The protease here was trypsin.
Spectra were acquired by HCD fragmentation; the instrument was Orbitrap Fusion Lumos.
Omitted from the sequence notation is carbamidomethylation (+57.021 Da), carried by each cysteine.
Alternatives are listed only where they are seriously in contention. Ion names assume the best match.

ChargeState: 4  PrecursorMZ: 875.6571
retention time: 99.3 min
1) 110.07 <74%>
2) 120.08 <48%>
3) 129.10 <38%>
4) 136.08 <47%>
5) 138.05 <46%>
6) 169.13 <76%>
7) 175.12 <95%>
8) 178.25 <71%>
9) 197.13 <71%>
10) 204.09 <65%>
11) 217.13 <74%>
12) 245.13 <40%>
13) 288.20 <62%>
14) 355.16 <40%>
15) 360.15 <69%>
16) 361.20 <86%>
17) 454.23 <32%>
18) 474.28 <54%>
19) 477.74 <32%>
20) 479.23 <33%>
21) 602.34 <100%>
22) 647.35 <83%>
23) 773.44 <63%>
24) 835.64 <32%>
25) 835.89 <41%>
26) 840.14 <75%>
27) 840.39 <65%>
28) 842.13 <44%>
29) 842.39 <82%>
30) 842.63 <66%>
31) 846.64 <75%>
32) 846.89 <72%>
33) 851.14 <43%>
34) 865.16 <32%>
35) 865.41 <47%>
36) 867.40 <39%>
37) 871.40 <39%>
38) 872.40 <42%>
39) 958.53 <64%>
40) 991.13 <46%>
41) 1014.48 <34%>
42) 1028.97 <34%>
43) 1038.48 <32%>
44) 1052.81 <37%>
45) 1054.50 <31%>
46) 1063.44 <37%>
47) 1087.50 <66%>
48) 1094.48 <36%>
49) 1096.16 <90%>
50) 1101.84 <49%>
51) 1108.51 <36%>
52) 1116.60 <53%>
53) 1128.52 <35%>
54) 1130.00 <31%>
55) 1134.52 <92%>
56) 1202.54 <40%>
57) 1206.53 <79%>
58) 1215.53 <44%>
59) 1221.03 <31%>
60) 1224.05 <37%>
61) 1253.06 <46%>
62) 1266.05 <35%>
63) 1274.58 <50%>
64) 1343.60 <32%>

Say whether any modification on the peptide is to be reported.
Yes - carbamylation on K28.

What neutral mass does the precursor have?
It comes to 3498.599 Da, via (m/z − 1.00728) × 4.

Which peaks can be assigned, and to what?
mz,ion
175.12,y1
361.20,y2
474.28,y3
602.34,y4
773.44,y5
958.53,y7
1116.60,y9
1028.97,y18++
1094.48,y19++
1130.00,y20++
1224.05,y22++
1274.58,y23++
1014.48,y28+++
1052.81,y29+++
1101.84,y30+++
197.13,b2
1221.03,b24++
1215.53,y22-NH3++
1266.05,y23-NH3++
169.13,a2
871.40,precursor-NH3++++
360.15,int(PFD)
110.07,imm. H
120.08,imm. F

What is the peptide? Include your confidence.
VPFDAATLHTSTAMAAQHGMDDDGTGQK[Carbamyl]QIWR 90%